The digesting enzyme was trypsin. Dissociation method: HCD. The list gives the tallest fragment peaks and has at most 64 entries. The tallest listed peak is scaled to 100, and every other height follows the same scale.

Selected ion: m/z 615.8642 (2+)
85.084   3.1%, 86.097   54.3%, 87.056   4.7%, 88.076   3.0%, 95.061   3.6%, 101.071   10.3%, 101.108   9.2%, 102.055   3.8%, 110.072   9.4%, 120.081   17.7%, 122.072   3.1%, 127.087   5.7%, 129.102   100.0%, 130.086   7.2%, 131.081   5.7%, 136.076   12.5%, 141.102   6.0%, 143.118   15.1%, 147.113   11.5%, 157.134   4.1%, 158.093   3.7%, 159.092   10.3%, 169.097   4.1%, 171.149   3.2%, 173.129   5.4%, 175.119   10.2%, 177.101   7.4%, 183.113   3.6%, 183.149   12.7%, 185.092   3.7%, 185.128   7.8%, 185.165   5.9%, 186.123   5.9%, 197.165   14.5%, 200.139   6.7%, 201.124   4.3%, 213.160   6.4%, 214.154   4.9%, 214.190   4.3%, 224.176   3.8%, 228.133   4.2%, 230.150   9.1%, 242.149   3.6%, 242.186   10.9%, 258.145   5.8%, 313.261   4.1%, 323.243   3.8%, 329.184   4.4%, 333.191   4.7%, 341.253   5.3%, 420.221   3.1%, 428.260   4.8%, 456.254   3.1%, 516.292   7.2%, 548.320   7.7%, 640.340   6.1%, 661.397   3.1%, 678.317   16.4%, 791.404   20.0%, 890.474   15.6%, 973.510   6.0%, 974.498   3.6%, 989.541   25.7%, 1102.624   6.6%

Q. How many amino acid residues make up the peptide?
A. Residues: 11.

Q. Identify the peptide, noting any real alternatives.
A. KIVVLGSNSWK, probability 99%

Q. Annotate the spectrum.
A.
86.097	imm L/I
87.056	imm N
101.108	a1
129.102	y1-H2O
130.086	y1-NH3
147.113	y1
159.092	imm W
214.190	a2
224.176	b2-H2O
242.186	b2
258.145	internal LGS
313.261	a3
323.243	b3-H2O
333.191	y2
341.253	b3
420.221	y3
678.317	y6
791.404	y7
890.474	y8
989.541	y9
1102.624	y10

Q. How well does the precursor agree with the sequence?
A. The theoretical value, m/z 615.8639, yields a relative error of +0.5 ppm.

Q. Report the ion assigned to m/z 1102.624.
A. m/z 1102.624: y10, the last 10 residues (IVVLGSNSWK), charge 1+.

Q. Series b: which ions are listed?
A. b2 and b3.